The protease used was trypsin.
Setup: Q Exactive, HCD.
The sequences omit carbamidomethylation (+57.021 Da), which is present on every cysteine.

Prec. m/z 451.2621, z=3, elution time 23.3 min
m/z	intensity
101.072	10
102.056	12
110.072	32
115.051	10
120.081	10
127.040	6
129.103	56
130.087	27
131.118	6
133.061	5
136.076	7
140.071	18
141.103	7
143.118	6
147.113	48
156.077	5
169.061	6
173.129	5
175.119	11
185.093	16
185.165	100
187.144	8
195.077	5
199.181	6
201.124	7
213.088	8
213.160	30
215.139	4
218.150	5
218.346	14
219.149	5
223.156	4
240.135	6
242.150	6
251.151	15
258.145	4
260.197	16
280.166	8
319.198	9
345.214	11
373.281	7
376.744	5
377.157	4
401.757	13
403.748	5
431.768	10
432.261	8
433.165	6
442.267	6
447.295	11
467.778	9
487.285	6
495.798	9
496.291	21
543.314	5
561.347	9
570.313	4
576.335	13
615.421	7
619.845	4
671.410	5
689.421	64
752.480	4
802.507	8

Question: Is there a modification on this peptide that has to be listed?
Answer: Yes; a diglycine remnant of ubiquitin on K7.

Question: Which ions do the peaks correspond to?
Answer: 147.113 (y1 +K), 260.197 (y2 +L), 373.281 (y3 +L), 187.144 (y3++), 615.421 (y4 +K(gg)), 752.480 (y5 +H), 376.744 (y5++), 561.347 (y8++ +LQQ), 129.103 (y1-H2O), 130.087 (y1-NH3), 432.261 (y6-NH3++), 496.291 (y7-NH3++), 213.088 (b2-H2O), 102.056 (a1), 101.072 (imm Q), 110.072 (imm H)

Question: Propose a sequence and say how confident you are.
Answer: ETLQQHK(gg)LLK
Confidence: confident, 99%

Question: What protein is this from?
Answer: Putative endoplasmin-like protein (HSP90B2P, Q58FF3), residues 106 to 115; number of other genes with the same peptide: 1.

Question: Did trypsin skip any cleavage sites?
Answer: No missed sites.